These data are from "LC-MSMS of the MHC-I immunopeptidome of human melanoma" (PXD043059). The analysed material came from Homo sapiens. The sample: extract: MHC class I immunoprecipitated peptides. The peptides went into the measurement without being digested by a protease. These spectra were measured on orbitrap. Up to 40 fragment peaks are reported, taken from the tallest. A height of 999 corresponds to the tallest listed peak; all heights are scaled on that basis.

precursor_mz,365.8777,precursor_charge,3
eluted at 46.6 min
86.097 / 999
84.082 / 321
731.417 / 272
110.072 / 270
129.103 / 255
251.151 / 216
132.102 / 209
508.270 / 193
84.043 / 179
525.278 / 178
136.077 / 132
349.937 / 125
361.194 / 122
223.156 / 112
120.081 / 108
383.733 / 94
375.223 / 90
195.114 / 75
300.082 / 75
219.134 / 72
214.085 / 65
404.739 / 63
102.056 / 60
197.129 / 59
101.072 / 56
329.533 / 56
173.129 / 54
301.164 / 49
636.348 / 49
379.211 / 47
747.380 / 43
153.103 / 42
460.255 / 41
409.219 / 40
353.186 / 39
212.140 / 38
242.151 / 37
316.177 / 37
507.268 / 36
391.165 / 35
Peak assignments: 86.097 is Imm-L/I; 84.082 is Imm-K-NH3; 731.417 is b(6)-H2O; 110.072 is Imm-H; 251.151 is b(2); 132.102 is y(1); 84.043 is Imm-E-H2O; 361.194 is b(3)-H2O; 223.156 is a(2); 375.223 is b(6)^2; 219.134 is y(2); 102.056 is Imm-E; 101.072 is Imm-Q; 636.348 is b(5); 379.211 is b(3); 242.151 is LQ internal
Call: HLQEKLQSL, high
Modified residues: none
Formula: C48H82N14O15
Precursor mass error: +2.6 ppm
Explained intensity: 62%
Backbone bonds with an ion: 6 of 8
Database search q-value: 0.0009
Stretches of unproven order: H1-L2, E4-K5